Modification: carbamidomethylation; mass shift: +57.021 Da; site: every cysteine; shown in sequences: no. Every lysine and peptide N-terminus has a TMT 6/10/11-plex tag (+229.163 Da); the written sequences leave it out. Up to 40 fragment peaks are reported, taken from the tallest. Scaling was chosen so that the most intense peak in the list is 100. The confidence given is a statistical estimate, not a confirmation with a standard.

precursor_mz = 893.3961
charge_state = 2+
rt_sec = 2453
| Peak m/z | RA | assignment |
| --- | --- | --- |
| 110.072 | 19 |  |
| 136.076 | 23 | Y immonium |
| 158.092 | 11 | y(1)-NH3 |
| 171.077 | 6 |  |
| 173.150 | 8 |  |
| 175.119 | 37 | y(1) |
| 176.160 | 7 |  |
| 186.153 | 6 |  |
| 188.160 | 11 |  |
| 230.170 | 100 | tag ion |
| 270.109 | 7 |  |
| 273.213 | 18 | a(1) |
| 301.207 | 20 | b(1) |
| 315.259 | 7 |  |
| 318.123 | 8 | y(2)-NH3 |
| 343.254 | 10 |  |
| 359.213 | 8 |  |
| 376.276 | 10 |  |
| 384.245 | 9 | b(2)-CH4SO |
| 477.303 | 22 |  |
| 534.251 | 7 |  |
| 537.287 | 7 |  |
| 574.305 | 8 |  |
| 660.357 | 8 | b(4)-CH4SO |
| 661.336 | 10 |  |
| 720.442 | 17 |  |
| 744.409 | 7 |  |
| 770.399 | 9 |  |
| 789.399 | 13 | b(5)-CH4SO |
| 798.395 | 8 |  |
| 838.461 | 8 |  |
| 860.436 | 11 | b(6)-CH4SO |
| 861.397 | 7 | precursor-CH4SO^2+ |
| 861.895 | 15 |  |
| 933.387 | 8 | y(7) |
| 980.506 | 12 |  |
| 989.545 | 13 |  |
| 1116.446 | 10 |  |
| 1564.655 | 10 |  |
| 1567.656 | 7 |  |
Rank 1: AM[+15.9949]FEEAYSNYCR (confidence 90%)
Modifications: oxidation on M2 | Formula: C74[13C]4H113N18[15N]O25S2 | Precursor error: +4.2 ppm | Source protein: Atypical kinase COQ8A, mitochondrial (Coq8a, Q60936) | Position in protein: 628-639 | Taxon: Mus musculus | Measured neutral mass: 1784.778 Da | Order not fixed by the main ion series: M2-E5, A6-C11

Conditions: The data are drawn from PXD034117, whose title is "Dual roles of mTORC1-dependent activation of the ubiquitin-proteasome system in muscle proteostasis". Sample origin: Mus musculus. The sample: material: skeletal muscle. Peptides were produced with trypsin as the protease. The instrument used was Q Exactive HF.